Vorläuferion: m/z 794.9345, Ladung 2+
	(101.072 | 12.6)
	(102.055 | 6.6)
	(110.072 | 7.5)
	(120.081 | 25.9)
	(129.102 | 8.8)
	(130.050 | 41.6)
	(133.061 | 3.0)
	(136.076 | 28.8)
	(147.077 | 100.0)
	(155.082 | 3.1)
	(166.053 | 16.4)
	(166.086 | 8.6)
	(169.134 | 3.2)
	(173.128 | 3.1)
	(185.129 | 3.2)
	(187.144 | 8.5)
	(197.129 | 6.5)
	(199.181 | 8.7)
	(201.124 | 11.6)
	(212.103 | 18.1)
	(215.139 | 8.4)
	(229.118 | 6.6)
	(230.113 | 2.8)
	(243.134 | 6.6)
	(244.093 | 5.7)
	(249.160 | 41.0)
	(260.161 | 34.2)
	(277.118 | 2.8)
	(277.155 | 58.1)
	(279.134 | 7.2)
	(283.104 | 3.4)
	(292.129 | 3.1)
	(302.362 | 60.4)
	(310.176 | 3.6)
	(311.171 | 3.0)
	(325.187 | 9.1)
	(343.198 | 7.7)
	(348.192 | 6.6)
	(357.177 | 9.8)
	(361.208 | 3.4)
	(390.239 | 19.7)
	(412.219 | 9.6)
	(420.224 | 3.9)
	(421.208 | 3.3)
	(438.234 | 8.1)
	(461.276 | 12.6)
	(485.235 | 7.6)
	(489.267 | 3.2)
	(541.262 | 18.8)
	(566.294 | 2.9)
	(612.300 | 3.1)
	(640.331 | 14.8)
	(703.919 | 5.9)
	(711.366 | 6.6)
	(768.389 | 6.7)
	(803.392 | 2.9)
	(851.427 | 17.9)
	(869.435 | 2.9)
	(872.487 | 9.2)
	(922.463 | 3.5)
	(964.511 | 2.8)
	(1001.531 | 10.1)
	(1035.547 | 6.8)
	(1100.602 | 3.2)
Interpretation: YIIAPSNLEVGATIQ [confident, 99%]
Chemical formula: C72H117N17O23; Monoisotopic mass: 1587.8508 Da; Matched intensity: 65%; Backbone bonds with an ion: 9 of 14; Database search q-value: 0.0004; Taxon: Legionella pneumophila; Residues the ladder does not order: Y1-I2, P5-L8, G11-A12
Identified fragments:
	(101.072 | 12.6) [immonium Q]
	(102.055 | 6.6) [immonium E]
	(110.072 | 7.5) [unassigned]
	(120.081 | 25.9) [unassigned]
	(129.102 | 8.8) [unassigned]
	(130.050 | 41.6) [y1-NH3]
	(133.061 | 3.0) [unassigned]
	(136.076 | 28.8) [immonium Y]
	(147.077 | 100.0) [y1]
	(155.082 | 3.1) [unassigned]
	(166.053 | 16.4) [unassigned]
	(166.086 | 8.6) [unassigned]
	(169.134 | 3.2) [unassigned]
	(173.128 | 3.1) [unassigned]
	(185.129 | 3.2) [internal IA]
	(187.144 | 8.5) [internal TI-CO]
	(197.129 | 6.5) [internal TI-H2O]
	(199.181 | 8.7) [unassigned]
	(201.124 | 11.6) [internal EV-CO]
	(212.103 | 18.1) [internal GAT-H2O]
	(215.139 | 8.4) [internal TI]
	(229.118 | 6.6) [internal EV]
	(230.113 | 2.8) [internal GAT]
	(243.134 | 6.6) [y2-NH3]
	(244.093 | 5.7) [unassigned]
	(249.160 | 41.0) [a2]
	(260.161 | 34.2) [y2]
	(277.118 | 2.8) [unassigned]
	(277.155 | 58.1) [b2]
	(279.134 | 7.2) [unassigned]
	(283.104 | 3.4) [unassigned]
	(292.129 | 3.1) [unassigned]
	(302.362 | 60.4) [unassigned]
	(310.176 | 3.6) [unassigned]
	(311.171 | 3.0) [unassigned]
	(325.187 | 9.1) [unassigned]
	(343.198 | 7.7) [y3-H2O]
	(348.192 | 6.6) [unassigned]
	(357.177 | 9.8) [internal NLE]
	(361.208 | 3.4) [y3]
	(390.239 | 19.7) [b3]
	(412.219 | 9.6) [internal PSNL]
	(420.224 | 3.9) [unassigned]
	(421.208 | 3.3) [unassigned]
	(438.234 | 8.1) [unassigned]
	(461.276 | 12.6) [b4]
	(485.235 | 7.6) [unassigned]
	(489.267 | 3.2) [y5]
	(541.262 | 18.8) [internal PSNLE]
	(566.294 | 2.9) [unassigned]
	(612.300 | 3.1) [unassigned]
	(640.331 | 14.8) [internal PSNLEV]
	(703.919 | 5.9) [unassigned]
	(711.366 | 6.6) [unassigned]
	(768.389 | 6.7) [unassigned]
	(803.392 | 2.9) [unassigned]
	(851.427 | 17.9) [unassigned]
	(869.435 | 2.9) [unassigned]
	(872.487 | 9.2) [b8]
	(922.463 | 3.5) [unassigned]
	(964.511 | 2.8) [unassigned]
	(1001.531 | 10.1) [b9]
	(1035.547 | 6.8) [unassigned]
	(1100.602 | 3.2) [b10]

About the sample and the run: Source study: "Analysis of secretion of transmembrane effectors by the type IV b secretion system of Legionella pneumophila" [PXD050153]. Species sampled: Legionella pneumophila. Digestion protease: trypsin. Mass spectrometer Q Exactive, fragmentation HCD.